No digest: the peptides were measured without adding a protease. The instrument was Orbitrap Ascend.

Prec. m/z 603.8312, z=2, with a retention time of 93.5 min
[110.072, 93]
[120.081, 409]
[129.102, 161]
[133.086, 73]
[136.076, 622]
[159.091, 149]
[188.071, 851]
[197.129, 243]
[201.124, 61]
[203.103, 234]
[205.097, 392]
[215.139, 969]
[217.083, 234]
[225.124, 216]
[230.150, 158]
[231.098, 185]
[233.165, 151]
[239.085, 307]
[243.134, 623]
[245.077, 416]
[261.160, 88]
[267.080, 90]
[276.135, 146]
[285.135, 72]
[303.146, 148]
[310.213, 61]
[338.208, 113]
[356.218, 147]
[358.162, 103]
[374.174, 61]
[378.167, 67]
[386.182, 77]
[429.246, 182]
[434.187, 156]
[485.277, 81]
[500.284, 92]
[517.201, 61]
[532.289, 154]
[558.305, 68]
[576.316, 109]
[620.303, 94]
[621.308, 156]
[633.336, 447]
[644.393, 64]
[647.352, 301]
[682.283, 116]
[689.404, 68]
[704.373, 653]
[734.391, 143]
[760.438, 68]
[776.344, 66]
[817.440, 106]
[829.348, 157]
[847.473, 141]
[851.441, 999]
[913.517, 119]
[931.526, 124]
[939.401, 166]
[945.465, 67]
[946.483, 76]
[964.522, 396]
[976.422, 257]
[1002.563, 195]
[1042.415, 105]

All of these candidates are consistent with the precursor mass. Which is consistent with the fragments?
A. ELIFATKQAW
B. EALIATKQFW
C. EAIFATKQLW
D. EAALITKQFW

Answer: A, ELIFATKQAW. Matched b and y fragment ions: 11 for A, 2 for B, 3 for C and 2 for D.

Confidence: 0.99
Interpreted peaks: 120.08 (immonium F); 159.09 (immonium W); 205.10 (y1+); 215.14 (a2+); 225.12 (b2-H2O+); 230.15 (int. TK); 233.17 (int. IF-CO); 243.13 (b2+); 261.16 (int. IF); 276.14 (y2+); 338.21 (b3-H2O+); 356.22 (b3+); 386.18 (y3-H2O+); 429.25 (int. ATKQ); 485.28 (b4-H2O+); 532.29 (y4+); 633.34 (y5+); 704.37 (y6+); 851.44 (y7+); 913.52 (b8-H2O+); 931.53 (b8+); 964.52 (y8+); 1002.56 (b9+)